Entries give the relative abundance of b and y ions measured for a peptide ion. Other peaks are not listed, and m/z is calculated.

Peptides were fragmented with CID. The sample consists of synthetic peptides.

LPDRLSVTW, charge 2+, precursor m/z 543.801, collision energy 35
205.097;450 y1+
211.144;20 b2+
306.145;739 y2+
326.171;40 b3+
391.232;30 b7++
405.213;50 y3+
441.756;190 b8++
482.272;70 b4+
487.259;629 y8++
492.245;30 y4+
595.356;100 b5+
605.329;20 y5+
682.388;170 b6+
761.430;40 y6+
781.457;999 b7+
876.457;80 y7+
882.504;999 b8+
973.510;90 y8+

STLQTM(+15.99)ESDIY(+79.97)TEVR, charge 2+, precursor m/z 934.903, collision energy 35
274.187;40 y2+
403.230;40 y3+
430.230;50 b4+
488.213;80 y7++
504.278;250 y4+
531.277;40 b5+
596.250;20 y9++
669.768;70 y10++
678.313;60 b6+
720.292;110 y11++
747.307;689 y5+
784.321;350 y12++
807.355;150 b7+
840.863;450 y13++
860.391;400 y6+
891.387;490 y14++
894.387;999 b8+
975.418;250 y7+
1009.414;100 b9+
1062.450;450 y8+
1122.498;180 b10+
1191.493;210 y9+
1338.528;180 y10+
1365.528;100 b11+
1439.576;300 y11+
1466.576;30 b12+
1567.635;20 y12+
1595.618;60 b13+
1694.687;60 b14+

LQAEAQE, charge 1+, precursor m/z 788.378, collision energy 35
242.150;60 b2+
276.119;40 y2+
313.187;90 b3+
347.156;80 y3+
442.230;330 b4+
476.199;110 y4+
513.267;619 b5+
547.236;470 y5+
641.325;999 b6+
675.294;20 y6+

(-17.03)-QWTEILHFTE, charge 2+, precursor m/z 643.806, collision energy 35
249.108;200 y2+
298.119;70 b2+
380.205;60 y6++
396.177;230 y3+
399.166;200 b3+
444.727;130 y7++
446.222;70 b7++
495.251;320 y8++
519.756;220 b8++
528.209;619 b4+
533.235;639 y4+
570.280;869 b9++
588.290;410 y9++
754.377;529 b6+
759.404;509 y6+
888.446;260 y7+
891.436;270 b7+
989.494;80 y8+
1038.504;240 b8+
1139.552;999 b9+
1175.573;30 y9+